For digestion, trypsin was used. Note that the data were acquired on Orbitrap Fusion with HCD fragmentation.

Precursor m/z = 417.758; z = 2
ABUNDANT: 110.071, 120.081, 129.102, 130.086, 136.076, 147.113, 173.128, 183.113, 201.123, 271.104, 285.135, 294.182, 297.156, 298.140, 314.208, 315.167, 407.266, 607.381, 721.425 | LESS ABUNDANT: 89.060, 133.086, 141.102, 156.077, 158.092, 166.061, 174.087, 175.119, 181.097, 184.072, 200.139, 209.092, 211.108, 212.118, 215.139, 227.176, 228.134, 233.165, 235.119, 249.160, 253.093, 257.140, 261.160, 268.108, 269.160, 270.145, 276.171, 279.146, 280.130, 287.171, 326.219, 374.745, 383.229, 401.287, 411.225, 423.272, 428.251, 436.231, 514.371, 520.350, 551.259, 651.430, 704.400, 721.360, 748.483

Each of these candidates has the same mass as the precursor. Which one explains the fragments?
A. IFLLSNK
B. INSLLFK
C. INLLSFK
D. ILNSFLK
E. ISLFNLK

It's B: INSLLFK. Count the b and y ions that match: 3 for A, 9 for B, 5 for C, 5 for D and 5 for E.

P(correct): 98%
Assignments:
147.11	y1
294.18	y2
407.27	y3
520.35	y4
607.38	y5
721.43	y6
228.13	b2
315.17	b3
428.25	b4
129.10	y1-H2O
130.09	y1-NH3
276.17	y2-H2O
704.40	y6-NH3
211.11	b2-NH3
297.16	b3-H2O
298.14	b3-NH3
411.23	b4-NH3
200.14	a2
287.17	a3
173.13	internal-SL-CO
183.11	internal-SL-H2O
201.12	internal-SL
227.18	internal-LL
233.17	internal-LF-CO
261.16	internal-LF
314.21	internal-SLL
120.08	Imm-F